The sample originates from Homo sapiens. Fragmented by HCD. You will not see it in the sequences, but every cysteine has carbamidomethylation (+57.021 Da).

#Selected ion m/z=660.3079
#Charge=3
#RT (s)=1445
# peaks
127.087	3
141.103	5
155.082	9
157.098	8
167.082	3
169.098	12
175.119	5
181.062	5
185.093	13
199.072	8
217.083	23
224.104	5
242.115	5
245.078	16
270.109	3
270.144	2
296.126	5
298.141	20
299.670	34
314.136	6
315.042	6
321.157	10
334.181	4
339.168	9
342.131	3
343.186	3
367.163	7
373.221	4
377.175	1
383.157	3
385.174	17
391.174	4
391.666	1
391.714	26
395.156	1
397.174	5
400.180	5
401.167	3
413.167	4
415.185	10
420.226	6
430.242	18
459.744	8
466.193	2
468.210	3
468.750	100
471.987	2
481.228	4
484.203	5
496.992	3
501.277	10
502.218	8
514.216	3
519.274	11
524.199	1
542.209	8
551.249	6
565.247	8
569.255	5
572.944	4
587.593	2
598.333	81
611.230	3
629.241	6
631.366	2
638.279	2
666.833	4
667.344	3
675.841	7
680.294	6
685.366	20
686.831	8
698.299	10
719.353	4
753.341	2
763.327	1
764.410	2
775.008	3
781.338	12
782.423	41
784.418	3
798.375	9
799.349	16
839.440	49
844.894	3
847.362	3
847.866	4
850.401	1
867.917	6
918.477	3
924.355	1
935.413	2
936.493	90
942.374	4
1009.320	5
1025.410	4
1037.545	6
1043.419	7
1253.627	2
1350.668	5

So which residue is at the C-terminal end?
Residue: arginine (R).

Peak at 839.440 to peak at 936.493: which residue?
Observed difference: 97.053. Matching residue: proline (P). Residue mass: 97.053.

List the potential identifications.
DEPAESPSETPGPSPAGPTR [secure]

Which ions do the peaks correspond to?
175.119 [y1] | 373.221 [y3] | 430.242 [y4] | 501.277 [y5] | 598.333 [y6] | 299.670 [y6^2] | 685.366 [y7] | 343.186 [y7^2] | 782.423 [y8] | 391.714 [y8^2] | 839.440 [y9] | 420.226 [y9^2] | 936.493 [y10] | 468.750 [y10^2] | 1037.545 [y11] | 519.274 [y11^2] | 1253.627 [y13] | 1350.668 [y14] | 675.841 [y14^2] | 719.353 [y15^2] | 867.917 [y18^2] | 245.078 [b2] | 342.131 [b3] | 413.167 [b4] | 542.209 [b5] | 629.241 [b6] | 942.374 [b9] | 1043.419 [b10] | 334.181 [y7-18^2] | 764.410 [y8-18] | 918.477 [y10-18] | 459.744 [y10-18^2] | 666.833 [y14-18^2] | 395.156 [b4-18] | 524.199 [b5-18] | 611.230 [b6-18] | 924.355 [b9-18] | 1025.410 [b10-18] | 217.083 [a2] | 314.136 [a3] | 385.174 [a4] | 514.216 [a5] | 127.087 [int(PG-28)] | 141.103 [int(PA-28)] | 155.082 [int(PG)] | 157.098 [int(SP-28)] | 167.082 [int(SP-18)] | 169.098 [int(PA)] | 185.093 [int(SP)] | 224.104 [int(GPS-18)] | 242.115 [int(GPS)] | 298.141 [int(EPA)] | 339.168 [int(PGPS)] | 401.167 [int(ESPS)] | 415.185 [int(PSET)] | 569.255 [int(PAESPS)]

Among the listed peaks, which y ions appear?
y1, y3, y4, y5, y6, y7, y8, y9, y10, y11, y13, y14, y15 and y18.

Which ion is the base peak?
The peak at m/z 468.750 is assigned to y10^2, which represents the last 10 residues (PGPSPAGPTR), charge 2+.

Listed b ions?
b2, b3, b4, b5, b6, b9 and b10.